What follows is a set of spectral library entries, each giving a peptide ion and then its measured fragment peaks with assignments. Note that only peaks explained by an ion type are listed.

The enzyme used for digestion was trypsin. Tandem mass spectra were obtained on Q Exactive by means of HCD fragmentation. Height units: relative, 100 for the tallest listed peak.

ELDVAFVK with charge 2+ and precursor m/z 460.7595
<pre>
(464.288 100) y4,
(215.139 78) a2,
(147.113 62) y1,
(120.081 58) immonium F,
(678.385 57) y6,
(129.102 57) y1-18,
(246.182 53) y2,
(187.108 50) internal-DV-28,
(286.139 44) internal-DVA,
(225.123 43) b2-18,
(130.086 36) y1-17,
(563.351 35) y5,
(219.113 34) internal-AF,
(393.250 33) y3,
(433.210 29) internal-DVAF,
(340.151 28) b3-18,
(215.103 21) internal-DV,
(318.182 18) internal-VAF,
(439.220 18) b4-18,
(191.118 11) internal-AF-28
</pre>
Estimated probability: 99%

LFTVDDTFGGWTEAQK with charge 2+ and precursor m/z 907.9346
<pre>
(233.165 100) a2,
(261.160 73) b2,
(876.422 72) y8,
(120.081 70) immonium F,
(344.197 64) b3-18,
(362.207 50) b3,
(1354.592 49) y12,
(173.129 48) internal-TV-28,
(576.299 40) b5,
(1023.490 34) y9,
(346.207 30) y3,
(1124.550 26) y10,
(1239.563 25) b11,
(129.102 24) y1-18,
(201.123 23) internal-TV,
(475.255 23) y4,
(819.403 20) y7,
(159.092 17) immonium W,
(147.113 16) y1,
(258.146 15) y2-17,
(249.124 15) internal-FT,
(183.113 14) internal-TV-18,
(762.374 14) y6,
(275.172 13) y2,
(431.180 13) internal-TVDD
</pre>
Estimated probability: 99%

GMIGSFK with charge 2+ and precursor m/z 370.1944
<pre>
(551.318 100) y5,
(438.235 97) y4,
(161.074 88) a2,
(120.081 73) immonium F,
(147.113 45) y1,
(129.102 44) y1-18,
(189.069 38) b2,
(294.181 35) y2,
(381.211 20) y3,
(420.226 18) y4-18,
(130.087 18) y1-17,
(258.144 13) internal-IGS,
(240.134 9) internal-IGS-18,
(276.169 9) y2-18
</pre>
Estimated probability: 98%